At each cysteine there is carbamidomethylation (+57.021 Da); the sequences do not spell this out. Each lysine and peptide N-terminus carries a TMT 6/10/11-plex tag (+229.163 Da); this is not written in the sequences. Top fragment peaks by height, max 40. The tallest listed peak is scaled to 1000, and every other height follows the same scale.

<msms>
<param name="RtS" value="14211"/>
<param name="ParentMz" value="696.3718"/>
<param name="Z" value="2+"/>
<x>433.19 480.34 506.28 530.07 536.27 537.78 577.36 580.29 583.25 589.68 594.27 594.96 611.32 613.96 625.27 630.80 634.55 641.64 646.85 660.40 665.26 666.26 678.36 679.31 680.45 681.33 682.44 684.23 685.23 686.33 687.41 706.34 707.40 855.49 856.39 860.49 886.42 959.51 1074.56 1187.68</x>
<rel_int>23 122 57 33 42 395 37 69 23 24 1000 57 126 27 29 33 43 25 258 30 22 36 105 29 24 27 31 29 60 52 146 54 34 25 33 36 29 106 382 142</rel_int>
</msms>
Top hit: LYAGPEVDIW
Confidence in the match: high, 99%
Formula: C64[13C]4H99N12[15N]O18; Error: -3.2 ppm; Intensity explained: 25%; Specificity: one end was not made by the enzyme; Stretches of unproven order: L1-Y2, G4-E6
Labelled peaks: 433.19 y3 | 506.28 b2 | 577.36 b3 | 687.41 parent-H2O^2 | 860.49 b6 | 886.42 y8 | 959.51 b7 | 1074.56 b8 | 1187.68 b9

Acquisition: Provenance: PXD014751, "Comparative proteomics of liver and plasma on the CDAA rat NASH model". The biological material was derived from Rattus norvegicus. The enzyme used for digestion was trypsin. Acquired on Orbitrap Fusion Lumos with CID. MS2 resolution: low (0.5 m/z tolerance).